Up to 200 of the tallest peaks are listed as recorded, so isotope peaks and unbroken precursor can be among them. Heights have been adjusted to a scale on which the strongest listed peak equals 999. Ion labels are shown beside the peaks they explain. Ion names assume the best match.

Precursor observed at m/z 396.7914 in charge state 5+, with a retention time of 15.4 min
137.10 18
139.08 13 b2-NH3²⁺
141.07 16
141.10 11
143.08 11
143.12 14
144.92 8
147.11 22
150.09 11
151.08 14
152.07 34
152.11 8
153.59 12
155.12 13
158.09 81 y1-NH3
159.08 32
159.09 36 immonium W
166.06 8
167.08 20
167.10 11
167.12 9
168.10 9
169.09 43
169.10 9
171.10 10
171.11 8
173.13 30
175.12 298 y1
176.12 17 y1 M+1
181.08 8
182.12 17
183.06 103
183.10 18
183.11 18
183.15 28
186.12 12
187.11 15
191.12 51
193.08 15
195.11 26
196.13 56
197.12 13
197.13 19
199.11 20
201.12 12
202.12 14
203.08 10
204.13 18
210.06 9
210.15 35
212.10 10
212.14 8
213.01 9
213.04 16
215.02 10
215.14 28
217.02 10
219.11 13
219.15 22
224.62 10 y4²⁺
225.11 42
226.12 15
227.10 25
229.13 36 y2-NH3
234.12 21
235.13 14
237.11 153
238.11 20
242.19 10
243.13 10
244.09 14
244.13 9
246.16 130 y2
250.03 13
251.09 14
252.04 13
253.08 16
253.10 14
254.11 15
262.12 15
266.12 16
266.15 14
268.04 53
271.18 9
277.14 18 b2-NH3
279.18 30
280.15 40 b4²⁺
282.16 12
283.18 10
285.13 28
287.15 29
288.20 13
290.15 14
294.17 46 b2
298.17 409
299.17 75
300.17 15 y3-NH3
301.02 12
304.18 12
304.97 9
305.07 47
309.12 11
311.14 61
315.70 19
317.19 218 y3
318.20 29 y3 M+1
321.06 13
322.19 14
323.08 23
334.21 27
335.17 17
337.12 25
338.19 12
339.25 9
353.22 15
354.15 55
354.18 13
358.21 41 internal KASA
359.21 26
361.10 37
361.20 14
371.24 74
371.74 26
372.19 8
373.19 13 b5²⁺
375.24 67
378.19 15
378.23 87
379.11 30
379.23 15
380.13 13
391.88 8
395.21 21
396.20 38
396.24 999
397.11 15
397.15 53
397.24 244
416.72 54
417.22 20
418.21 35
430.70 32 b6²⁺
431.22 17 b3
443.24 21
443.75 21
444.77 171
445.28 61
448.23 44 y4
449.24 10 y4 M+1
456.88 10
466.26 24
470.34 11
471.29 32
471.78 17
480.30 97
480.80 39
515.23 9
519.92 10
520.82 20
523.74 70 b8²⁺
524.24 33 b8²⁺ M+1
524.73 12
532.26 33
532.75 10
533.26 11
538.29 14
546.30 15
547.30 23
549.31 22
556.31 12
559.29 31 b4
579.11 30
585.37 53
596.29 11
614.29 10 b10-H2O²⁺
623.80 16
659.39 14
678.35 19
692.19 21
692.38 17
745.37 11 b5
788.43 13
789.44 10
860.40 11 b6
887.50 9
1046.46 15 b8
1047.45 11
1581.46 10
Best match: HRHQWDADKASAEMAAR
Posterior probability: 99%
Modified residues: none; Molecular formula: C82H126N30O26S; Mass error: +1.3 ppm; Share of listed intensity explained: 20%; Bonds covered: 10 of 16; Source protein: Putative Outer membrane protein, OmpA/MotB family (NITMOv2_0198, A0A0K2G6R5); Location: 37-53; Measured neutral mass: 1978.921 Da

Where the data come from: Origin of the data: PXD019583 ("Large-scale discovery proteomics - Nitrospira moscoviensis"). Biological source: Nitrospira moscoviensis. Sample details: strain: M-1; genome: NZ_CP011801.1; material: cells; medium: NOB mineral salts medium with nitrite; setting: membrane bioreactor, steady state; extract: membrane protein fraction (DDM solubilised). Peptides were generated by digestion with trypsin. Data were collected on Q Exactive.